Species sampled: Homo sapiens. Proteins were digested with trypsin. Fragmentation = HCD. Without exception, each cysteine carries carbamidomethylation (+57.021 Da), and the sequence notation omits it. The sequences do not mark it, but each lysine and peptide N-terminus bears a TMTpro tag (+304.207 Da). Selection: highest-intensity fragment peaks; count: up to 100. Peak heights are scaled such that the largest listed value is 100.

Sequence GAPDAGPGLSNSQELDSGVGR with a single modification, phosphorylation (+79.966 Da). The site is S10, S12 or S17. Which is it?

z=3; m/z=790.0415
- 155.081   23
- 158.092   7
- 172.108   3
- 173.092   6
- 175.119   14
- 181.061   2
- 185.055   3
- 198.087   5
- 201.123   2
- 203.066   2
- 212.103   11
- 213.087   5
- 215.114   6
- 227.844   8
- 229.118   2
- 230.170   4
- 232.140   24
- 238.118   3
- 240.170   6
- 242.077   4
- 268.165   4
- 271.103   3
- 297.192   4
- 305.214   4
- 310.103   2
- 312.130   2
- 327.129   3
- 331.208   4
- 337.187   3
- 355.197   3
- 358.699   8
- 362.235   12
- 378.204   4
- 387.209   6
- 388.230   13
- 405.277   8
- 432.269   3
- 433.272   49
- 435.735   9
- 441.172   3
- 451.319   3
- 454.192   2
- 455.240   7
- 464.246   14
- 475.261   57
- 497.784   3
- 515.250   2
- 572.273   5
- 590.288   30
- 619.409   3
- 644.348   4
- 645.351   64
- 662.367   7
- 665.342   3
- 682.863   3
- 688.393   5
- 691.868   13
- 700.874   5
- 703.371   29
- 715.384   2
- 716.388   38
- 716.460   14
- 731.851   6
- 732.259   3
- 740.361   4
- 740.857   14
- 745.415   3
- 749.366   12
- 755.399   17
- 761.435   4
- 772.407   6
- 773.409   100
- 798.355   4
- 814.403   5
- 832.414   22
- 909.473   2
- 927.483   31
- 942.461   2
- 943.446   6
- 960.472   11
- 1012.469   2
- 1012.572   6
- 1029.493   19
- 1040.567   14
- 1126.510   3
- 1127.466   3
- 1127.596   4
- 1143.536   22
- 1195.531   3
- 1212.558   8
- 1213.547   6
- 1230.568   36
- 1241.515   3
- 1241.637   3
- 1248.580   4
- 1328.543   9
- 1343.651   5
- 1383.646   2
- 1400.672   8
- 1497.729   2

y10+ at 1127.466, b10+ at 1127.596 and b11+ at 1241.637 can be explained by S12 but not by S10. Fits S12, not S17: y5+ at 475.261, y6+ at 590.288 and y7+ at 703.371. The modification sits at S12, so the peptide is GAPDAGPGLSNS[Phospho]QELDSGVGR.

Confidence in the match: 0.99
Peak identities: {"175.119": "y1+", "232.140": "y2+", "331.208": "y3+", "388.230": "y4+", "475.261": "y5+", "590.288": "y6+", "703.371": "y7+", "832.414": "y8+", "960.472": "y9+", "1127.466": "y10+", "1241.515": "y11+", "1328.543": "y12+", "798.355": "y15++", "362.235": "b1+", "433.272": "b2+", "645.351": "b4+", "716.388": "b5+", "773.409": "b6+", "927.483": "b8+", "1040.567": "b9+", "1127.596": "b10+", "1241.637": "b11+", "158.092": "y1-NH3+", "215.114": "y2-NH3+", "572.273": "y6-H2O+", "814.403": "y8-H2O+", "942.461": "y9-H2O+", "943.446": "y9-NH3+", "1029.493": "y10-H3PO4+", "515.250": "y10-H3PO4++", "1143.536": "y11-H3PO4+", "1230.568": "y12-H3PO4+", "1343.651": "y13-H3PO4+", "1400.672": "y14-H3PO4+", "1497.729": "y15-H3PO4+", "749.366": "y15-H3PO4++", "755.399": "b6-H2O+", "909.473": "b8-H2O+", "405.277": "a2+", "688.393": "a5+", "745.415": "a6+", "1012.572": "a9+", "155.081": "GP internal", "185.055": "DS-H2O internal", "201.123": "LS internal", "203.066": "DS internal", "212.103": "GPG internal", "213.087": "PD internal", "229.118": "LD internal", "268.165": "PGL internal", "355.197": "PGLS internal", "305.214": "cleaved tag"}